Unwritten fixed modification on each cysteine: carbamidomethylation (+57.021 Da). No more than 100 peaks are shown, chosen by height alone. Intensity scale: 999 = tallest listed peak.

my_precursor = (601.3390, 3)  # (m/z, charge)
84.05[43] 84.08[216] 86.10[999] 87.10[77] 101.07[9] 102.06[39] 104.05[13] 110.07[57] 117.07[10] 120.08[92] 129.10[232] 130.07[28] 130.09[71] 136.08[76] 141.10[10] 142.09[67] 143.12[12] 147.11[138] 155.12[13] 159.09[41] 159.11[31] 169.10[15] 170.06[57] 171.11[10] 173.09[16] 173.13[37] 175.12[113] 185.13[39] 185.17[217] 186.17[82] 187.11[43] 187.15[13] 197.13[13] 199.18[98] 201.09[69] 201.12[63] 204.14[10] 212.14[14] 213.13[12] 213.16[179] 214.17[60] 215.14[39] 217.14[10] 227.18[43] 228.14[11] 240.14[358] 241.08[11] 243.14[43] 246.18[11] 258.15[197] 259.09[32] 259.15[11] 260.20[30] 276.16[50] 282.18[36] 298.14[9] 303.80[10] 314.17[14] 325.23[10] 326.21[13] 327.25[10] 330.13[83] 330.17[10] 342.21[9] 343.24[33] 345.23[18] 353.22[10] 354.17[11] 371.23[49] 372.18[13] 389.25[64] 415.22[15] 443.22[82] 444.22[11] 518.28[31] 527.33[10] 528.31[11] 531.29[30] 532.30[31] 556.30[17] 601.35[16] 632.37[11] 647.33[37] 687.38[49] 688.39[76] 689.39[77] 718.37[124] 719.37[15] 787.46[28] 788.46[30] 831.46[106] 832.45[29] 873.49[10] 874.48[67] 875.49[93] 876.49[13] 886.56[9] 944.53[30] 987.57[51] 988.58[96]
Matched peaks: nothing assigned
Top candidate: unknown

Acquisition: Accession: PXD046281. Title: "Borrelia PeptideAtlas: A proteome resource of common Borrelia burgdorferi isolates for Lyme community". The origin of the sample is Borreliella burgdorferi. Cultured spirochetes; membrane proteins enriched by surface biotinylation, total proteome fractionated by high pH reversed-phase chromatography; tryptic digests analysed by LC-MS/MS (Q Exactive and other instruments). Experimental condition: strain: B31; time: stationary phase; method: Q Exactive.